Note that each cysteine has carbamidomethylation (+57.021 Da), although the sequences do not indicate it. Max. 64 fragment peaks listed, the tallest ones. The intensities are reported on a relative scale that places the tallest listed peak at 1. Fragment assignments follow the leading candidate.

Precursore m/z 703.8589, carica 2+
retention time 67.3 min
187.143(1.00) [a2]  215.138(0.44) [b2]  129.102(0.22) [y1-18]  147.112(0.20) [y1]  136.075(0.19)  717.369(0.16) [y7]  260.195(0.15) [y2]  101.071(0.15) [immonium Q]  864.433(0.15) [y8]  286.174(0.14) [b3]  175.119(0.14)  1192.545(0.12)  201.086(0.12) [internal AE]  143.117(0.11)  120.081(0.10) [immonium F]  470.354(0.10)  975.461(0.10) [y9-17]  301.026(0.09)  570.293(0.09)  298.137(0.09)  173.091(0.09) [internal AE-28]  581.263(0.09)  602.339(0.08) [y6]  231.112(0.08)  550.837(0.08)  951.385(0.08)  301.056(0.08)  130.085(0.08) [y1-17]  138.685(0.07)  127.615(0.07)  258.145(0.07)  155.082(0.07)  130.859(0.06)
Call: TLAEQFDGDGILK (confidence 0.99)
Modifications: none
Molecular formula: C62H99N15O22
Precursor mass error: -4.0 ppm
Intensity explained: 66%
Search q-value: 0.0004
From protein: Putative Deoxyhypusine synthase (NITMOv2_4302, A0A0K2GII3)
Neutral mass: 1405.703 Da

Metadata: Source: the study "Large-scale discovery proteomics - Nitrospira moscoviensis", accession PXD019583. The origin of the sample is Nitrospira moscoviensis. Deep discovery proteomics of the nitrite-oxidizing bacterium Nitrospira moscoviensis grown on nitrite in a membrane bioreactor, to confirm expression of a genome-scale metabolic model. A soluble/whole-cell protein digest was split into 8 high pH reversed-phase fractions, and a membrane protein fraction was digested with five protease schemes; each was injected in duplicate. Recorded for this sample: run type: fraction series; strain: M-1; genome: NZ_CP011801.1; material: cells; medium: NOB mineral salts medium with nitrite; setting: membrane bioreactor, steady state; extract: soluble protein fraction, high pH reversed-phase fractionated; fraction: high pH fraction 3. Digestion protease: trypsin. MS used: Q Exactive.